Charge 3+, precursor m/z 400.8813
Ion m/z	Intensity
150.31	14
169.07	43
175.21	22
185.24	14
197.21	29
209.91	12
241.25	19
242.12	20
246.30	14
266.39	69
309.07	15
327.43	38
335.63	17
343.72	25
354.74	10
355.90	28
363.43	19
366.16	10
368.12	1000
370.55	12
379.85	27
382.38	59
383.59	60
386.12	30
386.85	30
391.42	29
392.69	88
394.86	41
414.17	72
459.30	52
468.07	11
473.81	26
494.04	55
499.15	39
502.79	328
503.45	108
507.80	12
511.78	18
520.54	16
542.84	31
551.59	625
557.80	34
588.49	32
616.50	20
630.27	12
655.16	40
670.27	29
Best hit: VPSEQEIKDR
Certainty: 0.99
Chemical formula: C50H85N15O19; Calculated monoisotopic mass: 1199.6146 Da; Cleavages seen: 6 of 9; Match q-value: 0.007; Source protein: 5-methyltetrahydropteroyltriglutamate--homocysteine S-methyltransferase (M408DRAFT_67761, A0A0C3AYI7); Protein positions: 708-717; Species: Serendipita vermifera; Neutral mass: 1199.622 Da; Residues the ladder does not order: E4-E6, K8-D9
Fragment ions:
mz,ion
169.07,a2
175.21,y1
197.21,b2
368.12,y9^3
392.69,b7^2
459.30,y7^2
502.79,y8^2
551.59,y9^2
670.27,b6

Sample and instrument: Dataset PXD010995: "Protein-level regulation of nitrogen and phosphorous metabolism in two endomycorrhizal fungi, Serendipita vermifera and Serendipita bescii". The sample originates from Serendipita vermifera MAFF 305830. Conditions of this sample: method: 2D LC-MS/MS, LTQ Orbitrap. The protein sample was treated with trypsin for digestion. The fragment scans are low resolution (about ±0.5 m/z).